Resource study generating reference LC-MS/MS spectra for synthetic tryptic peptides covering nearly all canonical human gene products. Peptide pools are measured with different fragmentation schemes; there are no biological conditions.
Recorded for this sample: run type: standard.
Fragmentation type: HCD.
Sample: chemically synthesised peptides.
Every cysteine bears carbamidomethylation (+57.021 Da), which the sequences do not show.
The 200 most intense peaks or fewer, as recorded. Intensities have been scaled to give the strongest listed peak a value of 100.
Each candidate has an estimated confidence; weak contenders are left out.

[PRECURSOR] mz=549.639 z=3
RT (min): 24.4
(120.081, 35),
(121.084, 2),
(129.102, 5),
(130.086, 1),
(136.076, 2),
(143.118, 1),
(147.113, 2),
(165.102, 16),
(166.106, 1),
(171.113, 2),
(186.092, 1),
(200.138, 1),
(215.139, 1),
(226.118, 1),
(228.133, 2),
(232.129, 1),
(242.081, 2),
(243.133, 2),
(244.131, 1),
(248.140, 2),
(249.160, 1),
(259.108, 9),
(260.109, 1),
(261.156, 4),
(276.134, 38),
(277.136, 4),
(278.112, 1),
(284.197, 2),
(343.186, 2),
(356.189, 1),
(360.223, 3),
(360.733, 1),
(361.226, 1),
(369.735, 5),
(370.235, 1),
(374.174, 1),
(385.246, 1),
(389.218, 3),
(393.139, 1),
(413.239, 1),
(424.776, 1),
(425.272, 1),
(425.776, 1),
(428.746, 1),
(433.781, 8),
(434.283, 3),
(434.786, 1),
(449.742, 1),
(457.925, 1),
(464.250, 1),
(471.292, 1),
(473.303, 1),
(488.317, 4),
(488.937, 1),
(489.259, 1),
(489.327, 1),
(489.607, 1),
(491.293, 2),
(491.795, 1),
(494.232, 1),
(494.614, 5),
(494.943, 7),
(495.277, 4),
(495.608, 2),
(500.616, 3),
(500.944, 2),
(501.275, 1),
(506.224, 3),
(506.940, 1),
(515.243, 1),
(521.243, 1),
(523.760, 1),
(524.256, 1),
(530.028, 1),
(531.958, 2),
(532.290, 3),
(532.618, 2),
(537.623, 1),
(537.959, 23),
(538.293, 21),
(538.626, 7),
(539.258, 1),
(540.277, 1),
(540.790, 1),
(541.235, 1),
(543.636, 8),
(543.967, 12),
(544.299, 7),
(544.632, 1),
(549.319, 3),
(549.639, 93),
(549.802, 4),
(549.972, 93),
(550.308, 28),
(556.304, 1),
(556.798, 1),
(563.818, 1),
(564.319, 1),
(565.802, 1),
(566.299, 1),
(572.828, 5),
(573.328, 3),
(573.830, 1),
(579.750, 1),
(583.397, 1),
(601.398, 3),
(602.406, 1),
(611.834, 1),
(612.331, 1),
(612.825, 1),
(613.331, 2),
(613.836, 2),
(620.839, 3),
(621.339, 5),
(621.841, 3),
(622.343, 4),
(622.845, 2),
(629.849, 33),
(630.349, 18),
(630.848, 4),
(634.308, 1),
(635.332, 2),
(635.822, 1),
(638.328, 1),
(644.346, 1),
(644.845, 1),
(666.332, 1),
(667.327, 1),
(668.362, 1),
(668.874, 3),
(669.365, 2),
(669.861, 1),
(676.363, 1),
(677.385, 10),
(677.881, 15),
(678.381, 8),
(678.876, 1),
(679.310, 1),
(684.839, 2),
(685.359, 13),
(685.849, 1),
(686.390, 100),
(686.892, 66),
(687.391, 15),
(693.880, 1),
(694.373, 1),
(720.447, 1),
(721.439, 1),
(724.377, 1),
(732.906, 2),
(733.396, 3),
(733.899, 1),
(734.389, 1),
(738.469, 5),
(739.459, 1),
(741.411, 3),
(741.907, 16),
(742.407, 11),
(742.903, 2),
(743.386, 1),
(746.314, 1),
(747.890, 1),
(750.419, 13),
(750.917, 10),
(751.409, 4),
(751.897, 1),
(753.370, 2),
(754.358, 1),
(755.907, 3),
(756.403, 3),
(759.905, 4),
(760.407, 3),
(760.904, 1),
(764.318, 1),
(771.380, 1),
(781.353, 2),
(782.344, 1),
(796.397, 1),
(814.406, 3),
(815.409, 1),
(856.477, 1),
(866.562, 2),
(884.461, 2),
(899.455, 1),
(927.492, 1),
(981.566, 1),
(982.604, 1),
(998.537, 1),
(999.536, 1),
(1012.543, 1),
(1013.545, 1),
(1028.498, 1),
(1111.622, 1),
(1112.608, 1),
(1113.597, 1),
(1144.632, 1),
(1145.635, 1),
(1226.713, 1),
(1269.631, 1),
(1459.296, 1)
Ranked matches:
* FQINYDKHIKVNK | secure, 99%
Elemental formula: C76H119N21O20
Theoretical neutral mass: 1645.8940 Da
Backbone bonds with an ion: 12 of 12
Precursor neutral mass: 1645.895 Da
Identified fragments: imm(F) = 120.081, imm(F) isotope = 121.084, y1-H2O = 129.102, y1-NH3 = 130.086, imm(Y) = 136.076, y1 = 147.113, IN-CO internal = 200.138, IN internal = 228.133, y2-NH3 = 244.131, a2 = 248.140, b2-NH3 = 259.108, b2-NH3 isotope = 260.109, y2 = 261.156, b2 = 276.134, b2 isotope = 277.136, NY internal = 278.112, y3 = 360.223, y3 isotope = 361.226, y6^2 = 369.735, y6^2 isotope = 370.235, b3 = 389.218, NYD internal = 393.139, y7-NH3^2 = 425.272, y7-NH3^2 isotope = 425.776, y7^2 = 433.781, y7^2 isotope = 434.283, y7^2 2nd isotope = 434.786, y4-NH3 = 471.292, y4 = 488.317, y8^2 = 491.293, y8^2 isotope = 491.795, y12^3 = 500.616, INYD internal = 506.224, b8-NH3^2 = 515.243, b8^2 = 523.760, b8^2 isotope = 524.256, precursor-H2O^3 = 543.636, precursor-NH3^3 = 543.967, precursor-NH3^3 isotope = 544.299, precursor-NH3^3 2nd isotope = 544.632, precursor^3 = 549.639, precursor^3 isotope = 549.972, precursor^3 2nd isotope = 550.308, y9-H2O^2 = 563.818, y9-NH3^2 = 564.319, y9^2 = 572.828, y9^2 isotope = 573.328, y9^2 2nd isotope = 573.830, y5 = 601.398, y5 isotope = 602.406, y10-H2O^2 = 620.839, y10-NH3^2 = 621.339, y10-NH3^2 isotope = 621.841, y10-NH3^2 2nd isotope = 622.343, y10-NH3^2 3rd isotope = 622.845, y10^2 = 629.849, y10^2 isotope = 630.349, y10^2 2nd isotope = 630.848, b10^2 = 644.346, b10^2 isotope = 644.845, y11-H2O^2 = 677.385, y11-NH3^2 = 677.881, y11-NH3^2 isotope = 678.381, y11-NH3^2 2nd isotope = 678.876, y11^2 = 686.390, y11^2 isotope = 686.892, y11^2 2nd isotope = 687.391, b11^2 = 693.880, y6-NH3 = 721.439, y6 = 738.469, y12-H2O^2 = 741.411, y12^2 = 750.419, y12^2 isotope = 750.917, b6-NH3 = 764.318, b6 = 781.353, y7 = 866.562, b8-H2O = 1028.498